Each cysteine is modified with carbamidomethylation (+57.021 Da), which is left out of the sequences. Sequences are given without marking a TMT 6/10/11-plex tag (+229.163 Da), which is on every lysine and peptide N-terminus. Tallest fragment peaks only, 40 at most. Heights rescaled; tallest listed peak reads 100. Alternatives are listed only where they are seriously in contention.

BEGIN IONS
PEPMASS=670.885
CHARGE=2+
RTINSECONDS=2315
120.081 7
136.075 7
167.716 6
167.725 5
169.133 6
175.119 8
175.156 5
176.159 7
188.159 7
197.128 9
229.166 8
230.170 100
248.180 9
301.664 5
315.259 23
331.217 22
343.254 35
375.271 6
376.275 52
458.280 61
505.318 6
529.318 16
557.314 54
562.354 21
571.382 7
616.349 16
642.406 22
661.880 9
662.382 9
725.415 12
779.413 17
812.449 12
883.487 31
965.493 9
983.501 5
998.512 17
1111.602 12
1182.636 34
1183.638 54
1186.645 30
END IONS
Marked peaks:
230.170,whole tag
458.280,b2
376.275,y1
343.254,b1
883.487,y5
315.259,a1
562.354,y2
998.512,y6
779.413,b5
616.349,b4
529.318,b3
812.449,y4
725.415,y3
965.493,b6
662.382,prec-H2O++ isotope
661.880,prec-H2O++
136.075,Imm-Y
Possible peptides: {"LDASYWK": "almost certain"}
Modifications: only the fixed ones
Formula: C58[13C]8H99N11[15N]2O16
Intensity explained: 57%
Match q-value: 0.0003
Order not fixed by the main ion series: none

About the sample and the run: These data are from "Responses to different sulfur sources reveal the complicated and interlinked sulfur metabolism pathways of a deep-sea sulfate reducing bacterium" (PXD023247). The sample originates from Oceanidesulfovibrio marinus. The proteins underwent trypsin digestion. Mass spectrometer Q Exactive Plus, fragmentation HCD.